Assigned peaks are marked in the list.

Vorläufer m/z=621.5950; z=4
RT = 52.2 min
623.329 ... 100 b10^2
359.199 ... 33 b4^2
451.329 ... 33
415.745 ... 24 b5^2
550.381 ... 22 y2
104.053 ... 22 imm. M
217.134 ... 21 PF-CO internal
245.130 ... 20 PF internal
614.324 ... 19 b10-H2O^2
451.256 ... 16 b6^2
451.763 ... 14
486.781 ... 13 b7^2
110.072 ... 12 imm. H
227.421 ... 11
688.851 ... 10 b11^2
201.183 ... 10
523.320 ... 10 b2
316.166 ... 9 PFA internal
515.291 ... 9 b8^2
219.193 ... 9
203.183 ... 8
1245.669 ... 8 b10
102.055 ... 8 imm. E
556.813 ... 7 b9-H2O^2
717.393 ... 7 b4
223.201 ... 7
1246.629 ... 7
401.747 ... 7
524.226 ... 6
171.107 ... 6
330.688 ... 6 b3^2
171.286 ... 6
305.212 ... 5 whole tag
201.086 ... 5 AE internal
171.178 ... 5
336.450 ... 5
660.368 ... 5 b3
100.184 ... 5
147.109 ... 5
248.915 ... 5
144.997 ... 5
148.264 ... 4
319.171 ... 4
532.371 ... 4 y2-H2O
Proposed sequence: [iTRAQ8plex]-AFHGLAAGTDMPFAEIVK[iTRAQ8plex], very strong
Molecular formula: C100[13C]14H179N27[15N]2O30S; Precursor error: +0.2 ppm; Matched intensity: 71%; Bonds covered: 10 of 17; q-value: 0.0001; Stretches of unproven order: A1-F2, T9-D10, P12-I16, V17-K18

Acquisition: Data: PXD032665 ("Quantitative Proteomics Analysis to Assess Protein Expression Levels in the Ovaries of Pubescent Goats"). Organism(s): Capra hircus. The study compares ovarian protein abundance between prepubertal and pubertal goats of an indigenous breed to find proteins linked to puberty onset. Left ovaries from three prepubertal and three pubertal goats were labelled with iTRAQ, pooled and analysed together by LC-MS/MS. Experimental condition: strain: Anhui white goat; material: ovary; itraq mix: prepubertal and pubertal ovaries. Protease used: trypsin. Run on Q Exactive HF.